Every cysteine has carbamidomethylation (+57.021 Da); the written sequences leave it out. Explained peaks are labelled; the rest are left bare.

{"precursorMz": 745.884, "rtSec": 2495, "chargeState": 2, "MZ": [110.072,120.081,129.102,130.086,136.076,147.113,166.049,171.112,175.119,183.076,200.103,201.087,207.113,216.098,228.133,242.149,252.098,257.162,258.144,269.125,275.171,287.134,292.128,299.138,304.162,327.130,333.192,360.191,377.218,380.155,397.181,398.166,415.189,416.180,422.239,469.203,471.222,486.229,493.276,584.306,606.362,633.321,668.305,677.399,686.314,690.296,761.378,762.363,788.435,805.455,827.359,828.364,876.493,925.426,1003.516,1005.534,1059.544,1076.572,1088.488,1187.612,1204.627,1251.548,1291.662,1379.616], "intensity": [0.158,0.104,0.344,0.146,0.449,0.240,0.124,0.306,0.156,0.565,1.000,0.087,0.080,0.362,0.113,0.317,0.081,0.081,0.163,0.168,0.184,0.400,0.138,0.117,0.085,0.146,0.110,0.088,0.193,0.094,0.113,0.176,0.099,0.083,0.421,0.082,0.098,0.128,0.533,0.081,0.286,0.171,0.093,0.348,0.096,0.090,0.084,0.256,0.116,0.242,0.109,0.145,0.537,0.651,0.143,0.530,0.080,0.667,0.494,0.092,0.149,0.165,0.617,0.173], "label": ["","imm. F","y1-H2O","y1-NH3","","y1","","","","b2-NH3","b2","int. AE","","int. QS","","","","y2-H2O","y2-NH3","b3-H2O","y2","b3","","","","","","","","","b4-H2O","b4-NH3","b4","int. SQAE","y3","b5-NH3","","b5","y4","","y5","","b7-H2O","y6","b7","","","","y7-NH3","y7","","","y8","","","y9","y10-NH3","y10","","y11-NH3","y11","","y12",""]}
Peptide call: AQSQAEAQALAFQK
Estimated probability: 0.99
Modifications: none; Bond coverage: 12 of 13; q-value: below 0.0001; Observed mass: 1489.753 Da
Another precursor seems to contribute: IGAYYYETNAEAK, charge 2, m/z 746.85; its peaks: b2 171.112, b3 242.149, y6 633.321, y7 762.363, y8 925.426, y9 1088.488, y10 1251.548, y12 1379.616

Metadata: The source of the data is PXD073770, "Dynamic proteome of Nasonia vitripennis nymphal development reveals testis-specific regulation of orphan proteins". Origin (species): Nasonia vitripennis. Peptides were produced with trypsin as the protease. MS/MS acquired on Q Exactive HF.